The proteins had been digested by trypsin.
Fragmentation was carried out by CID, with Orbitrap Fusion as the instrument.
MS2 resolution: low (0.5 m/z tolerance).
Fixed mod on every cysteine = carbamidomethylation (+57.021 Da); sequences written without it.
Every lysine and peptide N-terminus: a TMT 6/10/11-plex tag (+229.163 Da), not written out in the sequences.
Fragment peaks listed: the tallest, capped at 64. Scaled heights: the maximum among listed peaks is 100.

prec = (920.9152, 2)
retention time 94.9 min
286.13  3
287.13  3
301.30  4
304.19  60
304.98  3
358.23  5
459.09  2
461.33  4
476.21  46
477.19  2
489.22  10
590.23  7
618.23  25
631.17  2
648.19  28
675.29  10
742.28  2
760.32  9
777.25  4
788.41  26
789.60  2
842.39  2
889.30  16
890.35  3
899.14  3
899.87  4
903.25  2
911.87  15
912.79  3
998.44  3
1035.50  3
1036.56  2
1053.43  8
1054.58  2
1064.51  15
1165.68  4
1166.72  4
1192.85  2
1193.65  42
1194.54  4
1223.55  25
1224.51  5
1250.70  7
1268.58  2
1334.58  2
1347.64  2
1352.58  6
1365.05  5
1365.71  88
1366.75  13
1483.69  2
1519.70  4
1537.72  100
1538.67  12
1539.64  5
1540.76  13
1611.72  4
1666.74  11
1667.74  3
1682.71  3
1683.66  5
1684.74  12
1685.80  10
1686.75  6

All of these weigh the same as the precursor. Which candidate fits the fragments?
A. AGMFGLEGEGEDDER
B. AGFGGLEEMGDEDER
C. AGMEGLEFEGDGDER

C, i.e. AGMEGLEFEGDGDER.

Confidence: 99%
Fragment annotation: 286.13: y2-H2O, 287.13: y2-NH3, 301.30: b1, 304.19: y2, 358.23: b2, 461.33: a3, 476.21: y4, 477.19: y4 13C, 489.22: b3, 618.23: b4, 631.17: y6-NH3, 648.19: y6, 675.29: b5, 760.32: y7-NH3, 777.25: y7, 788.41: b6, 789.60: b6 13C, 911.87: precursor-H2O^2, 1035.50: y9-H2O, 1053.43: y9, 1054.58: y9 13C, 1064.51: b8, 1165.68: a9, 1193.65: b9, 1194.54: b9 13C, 1223.55: y11, 1224.51: y11 13C, 1250.70: b10, 1334.58: y12-H2O, 1347.64: b11-H2O, 1352.58: y12, 1365.71: b11, 1366.75: b11 13C, 1483.69: y13, 1519.70: b13-H2O, 1537.72: b13, 1538.67: b13 13C, 1540.76: y14, 1666.74: b14, 1667.74: b14 13C